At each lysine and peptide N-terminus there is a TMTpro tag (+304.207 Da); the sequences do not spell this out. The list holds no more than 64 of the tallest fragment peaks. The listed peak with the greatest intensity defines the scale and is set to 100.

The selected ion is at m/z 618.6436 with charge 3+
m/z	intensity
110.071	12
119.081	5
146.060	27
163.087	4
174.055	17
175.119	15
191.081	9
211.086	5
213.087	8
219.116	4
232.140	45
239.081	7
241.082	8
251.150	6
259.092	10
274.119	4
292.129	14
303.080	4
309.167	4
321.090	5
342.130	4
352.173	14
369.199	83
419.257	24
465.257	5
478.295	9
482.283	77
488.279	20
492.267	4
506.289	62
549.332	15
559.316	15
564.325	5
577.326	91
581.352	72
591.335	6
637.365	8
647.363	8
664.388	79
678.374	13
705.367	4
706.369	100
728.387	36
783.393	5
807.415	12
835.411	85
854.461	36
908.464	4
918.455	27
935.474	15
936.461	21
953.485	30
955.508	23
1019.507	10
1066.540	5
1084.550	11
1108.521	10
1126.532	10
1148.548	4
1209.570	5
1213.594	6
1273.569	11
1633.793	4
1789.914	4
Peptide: NSAEETW[Trp->Kynurenin]M[Oxidation]VIHGR, probable
Formula: C72[13C]7H125N21[15N]2O26S | Precursor mass error: +1.5 ppm | Intensity explained: 85% | Cleavages seen: 12 of 12 | Source protein: Cytochrome b5 type B (Cyb5b, Q9CQX2) | Protein positions: 32-44 | Taxon: Mus musculus | Order not shown by the fragments: none
Interpreted peaks: 175.119 [y1]; 232.140 [y2]; 369.199 [y3]; 482.283 [y4]; 581.352 [y5]; 728.387 [y6]; 918.455 [y7]; 1019.507 [y8]; 1148.548 [y9]; 419.257 [b1]; 506.289 [b2]; 577.326 [b3]; 706.369 [b4]; 835.411 [b5]; 936.461 [b6]; 1126.532 [b7]; 1273.569 [b8]; 352.173 [y3-NH3]; 465.257 [y4-NH3]; 564.325 [y5-NH3]; 664.388 [y6-CH4SO]; 854.461 [y7-CH4SO]; 955.508 [y8-CH4SO]; 1084.550 [y9-CH4SO]; 1213.594 [y10-CH4SO]; 488.279 [b2-H2O]; 559.316 [b3-H2O]; 1108.521 [b7-H2O]; 1209.570 [b8-CH4SO]; 478.295 [a2]; 549.332 [a3]; 678.374 [a4]; 807.415 [a5]; 908.464 [a6]; 241.082 [internal EE-H2O]; 251.150 [internal IH]; 259.092 [internal EE]; 274.119 [internal TW[Trp->Kynurenin]-H2O]; 292.129 [internal TW[Trp->Kynurenin]]; 110.071 [H immonium]

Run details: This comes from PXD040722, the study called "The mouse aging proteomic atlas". Sample from Mus musculus. Conditions of this sample: strain: C57BL/6J; genotype: wild type; mixed in run: ages 6, 15, 24 and 30 months. Proteins were proteolysed with trypsin. Acquisition was done on Orbitrap Fusion Lumos.